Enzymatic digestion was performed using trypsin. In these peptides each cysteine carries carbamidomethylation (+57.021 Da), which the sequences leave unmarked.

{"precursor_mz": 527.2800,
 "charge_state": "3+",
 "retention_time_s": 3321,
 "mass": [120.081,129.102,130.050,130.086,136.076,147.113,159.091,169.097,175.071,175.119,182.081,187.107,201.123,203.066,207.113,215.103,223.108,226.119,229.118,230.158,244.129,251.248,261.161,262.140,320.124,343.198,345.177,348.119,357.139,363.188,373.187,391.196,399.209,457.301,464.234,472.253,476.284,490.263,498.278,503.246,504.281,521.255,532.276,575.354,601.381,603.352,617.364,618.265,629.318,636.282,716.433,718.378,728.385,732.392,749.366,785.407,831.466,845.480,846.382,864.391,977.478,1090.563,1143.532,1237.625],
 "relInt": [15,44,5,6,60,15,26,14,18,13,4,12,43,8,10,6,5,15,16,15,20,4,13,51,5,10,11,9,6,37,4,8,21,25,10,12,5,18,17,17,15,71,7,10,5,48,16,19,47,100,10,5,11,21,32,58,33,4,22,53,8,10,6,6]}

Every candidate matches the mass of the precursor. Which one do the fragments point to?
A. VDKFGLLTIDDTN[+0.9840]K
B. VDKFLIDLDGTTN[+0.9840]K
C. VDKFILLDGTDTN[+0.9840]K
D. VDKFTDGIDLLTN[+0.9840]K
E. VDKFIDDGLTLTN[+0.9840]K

The answer is B.

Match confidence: 98%
Interpreted peaks:
147.113,y1
262.140,y2
363.188,y3
464.234,y4
521.255,y5
636.282,y6
749.366,y7
864.391,y8
977.478,y9
1090.563,y10
1237.625,y11
215.103,b2
343.198,b3
490.263,b4
603.352,b5
716.433,b6
831.466,b7
129.102,y1-18
130.086,y1-17
244.129,y2-18
345.177,y3-18
503.246,y5-18
846.382,y8-18
472.253,b4-18
187.107,a2
575.354,a5
201.123,internal ID-28
229.118,internal ID
261.161,internal FL
391.196,internal DKF
504.281,internal DKFL
120.081,immonium F